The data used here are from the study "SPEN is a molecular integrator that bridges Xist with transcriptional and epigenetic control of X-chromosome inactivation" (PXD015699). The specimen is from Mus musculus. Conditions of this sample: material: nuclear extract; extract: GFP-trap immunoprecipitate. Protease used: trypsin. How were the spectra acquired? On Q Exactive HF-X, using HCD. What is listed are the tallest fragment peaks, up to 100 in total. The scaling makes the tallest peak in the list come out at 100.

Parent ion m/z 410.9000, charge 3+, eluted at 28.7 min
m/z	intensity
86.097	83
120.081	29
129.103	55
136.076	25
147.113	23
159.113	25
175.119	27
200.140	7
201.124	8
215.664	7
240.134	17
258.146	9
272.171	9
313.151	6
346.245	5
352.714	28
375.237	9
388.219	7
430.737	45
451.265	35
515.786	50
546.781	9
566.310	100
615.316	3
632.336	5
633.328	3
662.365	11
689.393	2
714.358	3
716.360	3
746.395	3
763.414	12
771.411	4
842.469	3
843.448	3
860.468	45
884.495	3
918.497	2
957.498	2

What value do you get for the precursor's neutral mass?
1229.678 Da, i.e. (m/z − 1.00728) × 3.

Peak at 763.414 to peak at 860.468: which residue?
The gap amounts to 97.054; the matching residue is proline (P) at residue mass 97.053.

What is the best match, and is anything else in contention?
VSAIPTNMAAKK
ID confidence: 99%

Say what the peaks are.
86.097 (immonium L/I), 129.103 (y(1)-H2O), 147.113 (y(1)), 159.113 (a(2)), 200.140 (internal-AK), 240.134 (b(3)-H2O), 258.146 (b(3)), 313.151 (internal-PTN), 346.245 (y(3)), 430.737 (y(8)^2), 566.310 (y(11)^2), 662.365 (y(6)), 763.414 (y(7)), 843.448 (y(8)-NH3), 860.468 (y(8))

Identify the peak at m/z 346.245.
The peak at m/z 346.245 is y(3): the last 3 residues (AKK), charge 1+.

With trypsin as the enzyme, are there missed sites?
1, located after K11.